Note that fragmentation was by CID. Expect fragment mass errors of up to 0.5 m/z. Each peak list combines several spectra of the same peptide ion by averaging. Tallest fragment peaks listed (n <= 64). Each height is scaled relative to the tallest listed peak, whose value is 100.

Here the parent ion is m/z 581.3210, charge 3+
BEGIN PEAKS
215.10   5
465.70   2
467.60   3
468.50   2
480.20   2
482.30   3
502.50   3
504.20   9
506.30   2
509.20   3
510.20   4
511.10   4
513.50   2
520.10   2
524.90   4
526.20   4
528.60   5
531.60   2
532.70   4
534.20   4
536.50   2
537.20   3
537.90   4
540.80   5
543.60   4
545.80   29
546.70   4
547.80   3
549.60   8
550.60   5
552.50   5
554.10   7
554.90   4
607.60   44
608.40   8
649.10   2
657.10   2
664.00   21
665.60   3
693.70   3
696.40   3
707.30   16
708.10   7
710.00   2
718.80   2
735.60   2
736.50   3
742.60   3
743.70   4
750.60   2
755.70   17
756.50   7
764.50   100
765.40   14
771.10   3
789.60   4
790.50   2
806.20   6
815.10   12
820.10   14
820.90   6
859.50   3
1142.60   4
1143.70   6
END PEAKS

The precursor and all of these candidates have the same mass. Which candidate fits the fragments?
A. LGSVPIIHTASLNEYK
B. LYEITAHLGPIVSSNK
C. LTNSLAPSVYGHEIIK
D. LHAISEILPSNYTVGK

C. b and y ions with a match: 4 for A, 4 for B, 11 for C and 4 for D.

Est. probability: 99%
Explained peaks:
m/z 696.40: y6
m/z 859.50: y7
m/z 1142.60: y10
m/z 607.60: y11++
m/z 664.00: y12++
m/z 707.30: y13++
m/z 764.50: y14++
m/z 815.10: y15++
m/z 215.10: b2
m/z 755.70: y14-H2O++
m/z 504.20: y14-H2O+++